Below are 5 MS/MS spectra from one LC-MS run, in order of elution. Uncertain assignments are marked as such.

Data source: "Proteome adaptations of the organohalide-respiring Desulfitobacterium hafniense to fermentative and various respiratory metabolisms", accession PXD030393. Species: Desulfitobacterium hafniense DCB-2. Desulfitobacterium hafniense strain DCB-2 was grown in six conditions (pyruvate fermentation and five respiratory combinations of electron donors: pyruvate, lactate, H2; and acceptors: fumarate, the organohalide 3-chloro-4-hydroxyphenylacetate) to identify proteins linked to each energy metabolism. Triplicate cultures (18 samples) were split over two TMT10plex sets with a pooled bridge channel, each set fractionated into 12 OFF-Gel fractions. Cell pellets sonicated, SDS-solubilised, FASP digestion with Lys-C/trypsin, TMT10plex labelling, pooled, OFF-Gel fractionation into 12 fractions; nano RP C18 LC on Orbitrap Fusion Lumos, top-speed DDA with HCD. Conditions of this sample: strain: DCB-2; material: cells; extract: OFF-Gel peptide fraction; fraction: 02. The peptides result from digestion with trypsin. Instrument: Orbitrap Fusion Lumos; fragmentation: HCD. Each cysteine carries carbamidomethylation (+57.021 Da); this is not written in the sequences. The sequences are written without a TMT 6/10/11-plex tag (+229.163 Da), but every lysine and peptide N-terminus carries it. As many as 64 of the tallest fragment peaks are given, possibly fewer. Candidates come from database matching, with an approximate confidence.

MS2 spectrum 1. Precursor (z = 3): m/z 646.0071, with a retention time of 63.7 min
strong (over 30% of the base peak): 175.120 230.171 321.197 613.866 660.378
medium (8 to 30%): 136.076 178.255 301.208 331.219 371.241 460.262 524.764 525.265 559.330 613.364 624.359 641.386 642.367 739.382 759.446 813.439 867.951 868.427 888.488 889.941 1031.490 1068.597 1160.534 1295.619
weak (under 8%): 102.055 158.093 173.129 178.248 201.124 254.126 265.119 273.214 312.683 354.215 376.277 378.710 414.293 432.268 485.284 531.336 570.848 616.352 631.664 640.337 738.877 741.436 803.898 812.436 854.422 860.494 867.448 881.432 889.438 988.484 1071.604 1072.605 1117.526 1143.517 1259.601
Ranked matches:
* TQ[+0.9840]VTVEYEDNRPVR: 0.99
Mods: deamidation on Q2; Elemental formula: C80[13C]4H135N22[15N]O29; Monoisotopic mass: 1934.9901 Da; Organism: Desulfitobacterium hafniense; Order not shown by the fragments: Y7-E8, N10-R11, P12-V13
Identified fragments:
ion	m/z
y1	175.120
y3	371.241
y5	641.386
y5^2+	321.197
y6^2+	378.710
y8^2+	524.764
y12^2+	738.877
b1	331.219
b2	460.262
b3	559.330
b4	660.378
b5	759.446
b6	888.488
b9	1295.619
y1-NH3	158.093
y3-NH3	354.215
y5-NH3	624.359
y5-NH3^2+	312.683
y6-NH3	739.382
y7-H2O	867.448
y7-NH3	868.427
y8-NH3	1031.490
y9-NH3	1160.534
y10-NH3	1259.601
b4-H2O	642.367
b5-H2O	741.436
a2	432.268
a3	531.336
a6	860.494
precursor-NH3^3+	640.337
VT-CO internal	173.129
VT internal	201.124
Imm-E	102.055
Imm-Y	136.076
intact tag	230.171
y8^2+ M+1	525.265

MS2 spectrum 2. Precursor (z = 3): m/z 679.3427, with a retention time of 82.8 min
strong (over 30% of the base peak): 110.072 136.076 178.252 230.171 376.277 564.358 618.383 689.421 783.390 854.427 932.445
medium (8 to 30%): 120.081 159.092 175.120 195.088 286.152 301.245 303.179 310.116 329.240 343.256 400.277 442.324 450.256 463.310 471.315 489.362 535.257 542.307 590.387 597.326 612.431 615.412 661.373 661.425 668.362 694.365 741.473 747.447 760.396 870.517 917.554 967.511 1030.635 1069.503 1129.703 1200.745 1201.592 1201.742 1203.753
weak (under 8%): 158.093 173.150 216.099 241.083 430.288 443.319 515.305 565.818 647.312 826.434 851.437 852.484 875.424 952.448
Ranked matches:
* GYFADALHGDLSQQ[+0.9840]QR: 0.65
* GYFADALHGDLSQ[+0.9840]QQR: 0.30
The doubt is over which residue is modified.
Organism: Desulfitobacterium hafniense
Identified fragments (best match):
ion	m/z
y1	175.120
y2	303.179
y5	647.312
y6	760.396
y7	875.424
y8	932.445
y9	1069.503
y9^2+	535.257
b2	450.256
b3	597.326
b4	668.362
b5	783.390
b6	854.427
b7	967.511
y1-NH3	158.093
y2-NH3	286.152
a6	826.434
HGD internal	310.116
Imm-H	110.072
Imm-F	120.081
Imm-Y	136.076
intact tag	230.171

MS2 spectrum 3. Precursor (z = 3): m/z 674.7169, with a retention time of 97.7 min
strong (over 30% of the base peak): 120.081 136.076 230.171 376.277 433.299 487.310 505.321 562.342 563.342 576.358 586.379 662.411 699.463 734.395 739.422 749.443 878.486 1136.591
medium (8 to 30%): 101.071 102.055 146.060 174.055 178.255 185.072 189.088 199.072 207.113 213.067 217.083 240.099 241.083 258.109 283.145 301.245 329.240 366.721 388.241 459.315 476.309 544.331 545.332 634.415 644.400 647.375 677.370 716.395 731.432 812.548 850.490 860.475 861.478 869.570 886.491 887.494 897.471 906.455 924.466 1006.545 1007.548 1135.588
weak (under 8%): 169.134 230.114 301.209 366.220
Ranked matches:
* ASVVLIGTQW[+3.9949]GDEGK: 0.90
Mods: oxidation to kynurenine on W10; Elemental formula: C84[13C]8H150N20[15N]2O28; Monoisotopic mass: 2021.1199 Da; Organism: Desulfitobacterium hafniense; Order not shown by the fragments: T8-Q9
Identified fragments:
ion	m/z
y1	376.277
y2	433.299
y3	562.342
y4	677.370
y5	734.395
y6	924.466
y14^2+	861.478
b1	301.209
b2	388.241
b3	487.310
b4	586.379
b5	699.463
b6	812.548
b7	869.570
y3-H2O	544.331
y6-H2O	906.455
a3	459.315
Imm-Q	101.071
Imm-E	102.055
intact tag	230.171

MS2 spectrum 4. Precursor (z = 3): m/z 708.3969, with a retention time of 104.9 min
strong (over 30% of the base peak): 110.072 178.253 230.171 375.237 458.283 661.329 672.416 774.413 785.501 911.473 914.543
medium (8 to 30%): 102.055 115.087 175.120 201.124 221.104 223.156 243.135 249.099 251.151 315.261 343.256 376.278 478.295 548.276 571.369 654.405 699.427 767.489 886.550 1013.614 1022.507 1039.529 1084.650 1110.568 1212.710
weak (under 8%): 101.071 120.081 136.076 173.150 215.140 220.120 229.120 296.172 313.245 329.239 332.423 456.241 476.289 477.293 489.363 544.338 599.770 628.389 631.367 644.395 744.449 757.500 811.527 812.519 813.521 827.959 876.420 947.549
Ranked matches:
* IDLTLEVAQHLGNN[+0.9840]TVR: 0.95
Mods: deamidation on N14; Elemental formula: C89[13C]4H156N25[15N]O30; Monoisotopic mass: 2122.1585 Da; Organism: Desulfitobacterium hafniense; Order not shown by the fragments: G12-N14, T15-V16
Identified fragments:
ion	m/z
y1	175.120
y3	375.237
y6	661.329
y7	774.413
y8	911.473
y8^2+	456.241
y9	1039.529
y10	1110.568
b1	343.256
b2	458.283
b3	571.369
b4	672.416
b5	785.501
b6	914.543
b7	1013.614
b8	1084.650
b9	1212.710
y9-NH3	1022.507
b4-H2O	654.405
b5-H2O	767.489
a1	315.261
a5	757.500
a6	886.550
TV internal	201.124
LT internal	215.140
HL-CO internal	223.156
DL internal	229.120
LE internal	243.135
HL internal	251.151
Imm-Q	101.071
Imm-E	102.055
Imm-H	110.072
intact tag	230.171

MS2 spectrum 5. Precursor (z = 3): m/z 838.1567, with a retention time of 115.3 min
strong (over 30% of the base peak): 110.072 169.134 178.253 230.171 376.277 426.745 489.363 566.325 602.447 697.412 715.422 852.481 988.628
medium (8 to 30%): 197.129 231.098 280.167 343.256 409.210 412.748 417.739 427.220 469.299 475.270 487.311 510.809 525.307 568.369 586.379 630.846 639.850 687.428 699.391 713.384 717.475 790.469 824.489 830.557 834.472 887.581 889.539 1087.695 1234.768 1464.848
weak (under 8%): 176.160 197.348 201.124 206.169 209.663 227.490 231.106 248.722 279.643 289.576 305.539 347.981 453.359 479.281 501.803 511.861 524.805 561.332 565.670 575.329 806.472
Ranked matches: unidentified